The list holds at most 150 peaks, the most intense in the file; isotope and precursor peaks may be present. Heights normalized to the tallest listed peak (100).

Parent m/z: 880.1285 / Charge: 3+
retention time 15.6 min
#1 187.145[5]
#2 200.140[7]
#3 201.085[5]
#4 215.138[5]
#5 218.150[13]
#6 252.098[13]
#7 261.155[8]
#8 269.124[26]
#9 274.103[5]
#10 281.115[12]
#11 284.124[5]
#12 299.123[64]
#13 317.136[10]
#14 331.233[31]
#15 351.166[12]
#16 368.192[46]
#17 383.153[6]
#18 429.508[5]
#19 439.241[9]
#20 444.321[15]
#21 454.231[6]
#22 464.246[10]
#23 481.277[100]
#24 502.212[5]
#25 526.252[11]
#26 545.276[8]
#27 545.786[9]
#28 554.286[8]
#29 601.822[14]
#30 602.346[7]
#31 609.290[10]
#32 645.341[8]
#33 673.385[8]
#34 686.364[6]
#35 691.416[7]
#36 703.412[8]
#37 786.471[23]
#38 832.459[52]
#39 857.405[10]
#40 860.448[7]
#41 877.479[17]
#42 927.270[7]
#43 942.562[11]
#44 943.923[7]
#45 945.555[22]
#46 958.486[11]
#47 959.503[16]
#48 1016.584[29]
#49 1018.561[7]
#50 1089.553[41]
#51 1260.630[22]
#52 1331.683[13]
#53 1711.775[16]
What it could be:
- [+57.0215]-NPVLPIDAETLSADEALEC[+57.0215]VLLAK: 55%
Measured neutral mass: 2637.364 Da
Ions assigned:
187.145	TL-CO internal
200.140	y2-H2O+
201.085	AE internal
215.138	TL internal
218.150	y2+
252.098	b2-NH3+
269.124	b2+
274.103	SAD internal
331.233	y3+
351.166	b3-NH3+
368.192	b3+
444.321	y4+
464.246	b4-NH3+
481.277	b4+
526.252	PIDAE internal
691.416	b6+
703.412	y6+
832.459	y7+
860.448	b8-NH3+
877.479	b8+
945.555	y8+
1016.584	y9+
1089.553	b10-H2O+
1260.630	y11+
1331.683	y12+

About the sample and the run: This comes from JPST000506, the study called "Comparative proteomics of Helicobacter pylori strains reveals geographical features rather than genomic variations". The digesting enzyme was trypsin.